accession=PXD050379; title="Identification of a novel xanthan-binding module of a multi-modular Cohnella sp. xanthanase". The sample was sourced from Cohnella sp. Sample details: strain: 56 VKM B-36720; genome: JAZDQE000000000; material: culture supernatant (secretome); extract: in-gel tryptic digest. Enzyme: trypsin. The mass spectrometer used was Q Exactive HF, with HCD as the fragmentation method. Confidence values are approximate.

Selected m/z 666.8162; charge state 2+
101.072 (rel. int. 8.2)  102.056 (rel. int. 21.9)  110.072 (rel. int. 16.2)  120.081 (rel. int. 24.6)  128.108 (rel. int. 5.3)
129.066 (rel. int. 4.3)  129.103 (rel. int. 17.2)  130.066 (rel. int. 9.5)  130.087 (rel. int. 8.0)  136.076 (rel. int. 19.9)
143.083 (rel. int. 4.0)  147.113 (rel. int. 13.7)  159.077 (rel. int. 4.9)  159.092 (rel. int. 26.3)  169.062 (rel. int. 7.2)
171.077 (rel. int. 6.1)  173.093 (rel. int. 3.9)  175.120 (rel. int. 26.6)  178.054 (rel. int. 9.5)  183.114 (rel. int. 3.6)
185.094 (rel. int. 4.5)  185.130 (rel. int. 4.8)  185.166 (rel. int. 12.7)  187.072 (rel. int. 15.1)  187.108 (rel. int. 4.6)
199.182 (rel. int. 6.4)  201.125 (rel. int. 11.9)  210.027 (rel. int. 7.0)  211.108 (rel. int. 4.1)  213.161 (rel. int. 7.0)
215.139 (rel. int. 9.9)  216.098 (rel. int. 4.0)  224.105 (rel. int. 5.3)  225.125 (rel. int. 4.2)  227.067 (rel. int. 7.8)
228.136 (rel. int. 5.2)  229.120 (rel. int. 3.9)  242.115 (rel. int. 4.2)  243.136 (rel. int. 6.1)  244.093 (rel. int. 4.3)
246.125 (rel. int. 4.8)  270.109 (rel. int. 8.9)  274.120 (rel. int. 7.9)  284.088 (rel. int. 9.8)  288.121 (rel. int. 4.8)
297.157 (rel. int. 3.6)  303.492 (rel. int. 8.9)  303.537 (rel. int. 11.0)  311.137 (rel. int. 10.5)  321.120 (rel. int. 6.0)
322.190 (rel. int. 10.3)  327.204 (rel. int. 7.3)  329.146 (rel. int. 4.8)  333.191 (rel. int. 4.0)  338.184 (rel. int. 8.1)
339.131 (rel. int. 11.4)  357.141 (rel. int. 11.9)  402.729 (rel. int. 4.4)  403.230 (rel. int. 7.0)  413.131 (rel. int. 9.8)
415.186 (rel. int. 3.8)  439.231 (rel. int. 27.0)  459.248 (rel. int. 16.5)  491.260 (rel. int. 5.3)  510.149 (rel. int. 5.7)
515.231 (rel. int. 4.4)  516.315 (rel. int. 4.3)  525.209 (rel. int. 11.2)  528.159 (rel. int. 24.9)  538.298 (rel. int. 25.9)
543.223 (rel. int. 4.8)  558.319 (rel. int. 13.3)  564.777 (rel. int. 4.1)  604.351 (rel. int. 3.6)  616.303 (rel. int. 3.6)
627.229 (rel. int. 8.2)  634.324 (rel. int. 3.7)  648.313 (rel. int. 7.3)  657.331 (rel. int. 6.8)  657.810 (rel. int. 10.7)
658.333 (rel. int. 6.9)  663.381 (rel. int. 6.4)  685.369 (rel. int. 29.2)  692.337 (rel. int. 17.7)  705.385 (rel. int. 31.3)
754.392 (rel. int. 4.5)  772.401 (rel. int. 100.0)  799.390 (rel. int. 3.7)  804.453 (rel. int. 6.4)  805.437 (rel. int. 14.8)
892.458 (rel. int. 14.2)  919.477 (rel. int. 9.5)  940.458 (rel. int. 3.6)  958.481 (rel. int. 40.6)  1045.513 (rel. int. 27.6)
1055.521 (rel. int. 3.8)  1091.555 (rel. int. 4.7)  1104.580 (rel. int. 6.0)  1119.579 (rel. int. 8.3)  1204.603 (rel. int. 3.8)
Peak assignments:
102.056	a1
120.081	Imm-F
136.076	Imm-Y
159.077	a2
159.092	Imm-W
169.062	b2-H2O
175.120	y1
183.114	internal-VT-H2O
187.072	b2
201.125	internal-VT
246.125	internal-SW-CO
270.109	b3-H2O
274.120	internal-SW
288.121	b3
338.184	y2
357.141	b4-H2O
439.231	y3
538.298	y4
543.223	b5-H2O
564.777	y9-H2O++
657.810	precursor-H2O++
685.369	y5
754.392	y6-H2O
772.401	y6
958.481	y7
1045.513	y8
Proposed sequence: EGTSWSFVTYR (confident)
Elemental formula: C61H85N15O19 | Calculated monoisotopic mass: 1331.6146 Da | Mass error: +2.4 ppm | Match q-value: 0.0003 | From protein: DEAD/DEAH box helicase (KB449_08100, A0ABT6TF54) | Measured neutral mass: 1331.618 Da | Order not shown by the fragments: E1-G2